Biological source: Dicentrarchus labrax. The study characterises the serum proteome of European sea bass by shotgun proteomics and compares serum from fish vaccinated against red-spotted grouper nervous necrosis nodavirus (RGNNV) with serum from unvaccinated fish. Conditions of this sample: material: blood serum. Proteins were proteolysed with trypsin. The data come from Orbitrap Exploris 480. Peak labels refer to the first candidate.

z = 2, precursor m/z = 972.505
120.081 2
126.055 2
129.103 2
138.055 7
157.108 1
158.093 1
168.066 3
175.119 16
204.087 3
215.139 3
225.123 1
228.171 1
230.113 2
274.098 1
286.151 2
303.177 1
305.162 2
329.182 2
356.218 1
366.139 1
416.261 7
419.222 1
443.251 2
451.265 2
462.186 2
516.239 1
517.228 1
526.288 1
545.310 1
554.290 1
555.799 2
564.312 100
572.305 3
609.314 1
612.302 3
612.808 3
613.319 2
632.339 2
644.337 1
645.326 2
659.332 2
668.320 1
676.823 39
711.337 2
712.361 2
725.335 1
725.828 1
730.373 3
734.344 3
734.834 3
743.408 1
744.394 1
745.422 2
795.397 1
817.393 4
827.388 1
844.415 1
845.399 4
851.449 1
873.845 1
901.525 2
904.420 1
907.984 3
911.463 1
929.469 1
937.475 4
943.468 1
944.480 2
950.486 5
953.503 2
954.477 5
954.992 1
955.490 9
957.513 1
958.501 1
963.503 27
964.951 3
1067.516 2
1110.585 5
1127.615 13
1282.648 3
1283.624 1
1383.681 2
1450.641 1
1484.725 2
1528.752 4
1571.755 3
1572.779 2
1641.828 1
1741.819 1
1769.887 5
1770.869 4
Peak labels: 175.119: y1 +R; 303.177: y2 +Q; 416.261: y3 +L; 545.310: y4 +E; 632.339: y5 +S; 745.422: y6 +I; 901.525: y7 +R; 1127.615: y9 +PE; 564.312: y9++; 851.449: y15++; 907.984: y16++ +L; 356.218: b3 +ELI; 443.251: b4 +S; 817.393: b8; 1528.752: b14; 1641.828: b15 +L; 1769.887: b16 +Q; 157.108: y1-H2O; 158.093: y1-NH3; 286.151: y2-NH3; 1110.585: y9-NH3; 555.799: y9-NH3++; 613.319: y10-NH3++; 1282.648: y11-NH3; 1383.681: y12-NH3; 1484.725: y13-NH3; 1571.755: y14-NH3; 225.123: b2-H2O; 526.288: b5-H2O; 215.139: a2; 963.503: p-H2O++; 712.361: internal PERISE
Proposed peptide: ELISTTGDPERISELQR (0.99)
Share of listed intensity explained: 58% | Cleavages seen: 12 of 16 | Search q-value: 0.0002 | Order not shown by the fragments: T5-D8, P9-E10